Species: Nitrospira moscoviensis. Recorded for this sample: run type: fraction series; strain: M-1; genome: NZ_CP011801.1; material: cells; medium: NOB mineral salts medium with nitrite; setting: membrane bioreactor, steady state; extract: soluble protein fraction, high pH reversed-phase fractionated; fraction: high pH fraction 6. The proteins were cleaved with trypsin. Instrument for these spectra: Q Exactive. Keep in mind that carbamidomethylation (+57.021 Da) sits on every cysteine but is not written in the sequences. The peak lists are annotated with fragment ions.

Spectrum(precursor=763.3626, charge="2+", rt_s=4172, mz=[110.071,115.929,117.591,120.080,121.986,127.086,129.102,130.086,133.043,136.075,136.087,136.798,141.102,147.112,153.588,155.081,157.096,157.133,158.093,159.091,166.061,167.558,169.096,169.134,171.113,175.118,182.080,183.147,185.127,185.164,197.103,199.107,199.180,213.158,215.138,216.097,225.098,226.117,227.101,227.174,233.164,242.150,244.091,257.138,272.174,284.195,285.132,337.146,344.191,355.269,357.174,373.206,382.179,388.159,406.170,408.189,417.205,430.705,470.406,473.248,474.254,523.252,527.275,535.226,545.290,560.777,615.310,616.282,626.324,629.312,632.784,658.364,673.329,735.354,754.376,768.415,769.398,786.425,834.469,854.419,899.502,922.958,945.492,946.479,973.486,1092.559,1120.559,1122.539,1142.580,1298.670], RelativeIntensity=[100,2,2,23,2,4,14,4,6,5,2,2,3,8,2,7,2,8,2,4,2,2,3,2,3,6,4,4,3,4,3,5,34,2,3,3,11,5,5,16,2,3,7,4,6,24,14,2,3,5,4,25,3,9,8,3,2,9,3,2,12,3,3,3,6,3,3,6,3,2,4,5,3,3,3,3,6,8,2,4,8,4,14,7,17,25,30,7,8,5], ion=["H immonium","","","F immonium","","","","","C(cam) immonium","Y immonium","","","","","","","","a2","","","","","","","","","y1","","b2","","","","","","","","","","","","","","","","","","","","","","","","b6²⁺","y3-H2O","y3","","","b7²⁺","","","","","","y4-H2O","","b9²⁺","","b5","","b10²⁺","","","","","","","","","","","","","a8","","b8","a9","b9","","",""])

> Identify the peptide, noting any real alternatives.
ALCDRFPIFHSY (0.99)
Probably co-isolated: LLGVNEIQLATPEK, charge 2, m/z 762.93; its peaks: y1 (147.112), b2 (227.174), b3 (284.195), y3 (373.206), y4 (474.254), y5 (545.290), y7 (786.425)